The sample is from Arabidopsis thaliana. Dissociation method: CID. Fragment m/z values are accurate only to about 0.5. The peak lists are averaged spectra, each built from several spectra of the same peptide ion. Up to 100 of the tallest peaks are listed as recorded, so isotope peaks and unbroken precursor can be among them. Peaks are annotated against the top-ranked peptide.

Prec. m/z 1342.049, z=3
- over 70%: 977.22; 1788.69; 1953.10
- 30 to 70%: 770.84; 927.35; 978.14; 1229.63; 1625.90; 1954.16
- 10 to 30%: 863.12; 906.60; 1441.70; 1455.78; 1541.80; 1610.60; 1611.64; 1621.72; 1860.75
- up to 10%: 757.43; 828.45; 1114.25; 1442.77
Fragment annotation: y5 at 906.60, y9 at 1455.78, y11 +GI at 1625.90, b9 at 1229.63, b11 +PD at 1441.70, b12²⁺ +V at 770.84, b14²⁺ +IA at 863.12, b15²⁺ +E at 927.35, b16 +V at 1953.10, b16²⁺ at 977.22, b26²⁺ at 1610.60, b11 isotope at 1442.77, b16 isotope at 1954.16
Ranking:
* (itraq8)-HAAAEIFANPDVIAEVPWYGIEQEYTLLQK(itraq8) (confidence 90%)
Modifications: an iTRAQ 8-plex tag on the N-terminus and an iTRAQ 8-plex tag on K30
Elemental formula: C173[13C]14H283N43[15N]2O53
Explained intensity: 74%
Backbone bonds with an ion: 10 of 29
Source protein: Glutamine synthetase cytosolic isozyme 1-2 (GLN1-2, Q8LCE1)
Protein's organism: Arabidopsis thaliana
Residues the ladder does not order: H1-N9, P10-D11, I13-A14, P17-Y19, G20-I21, E22-Y25, L27-K30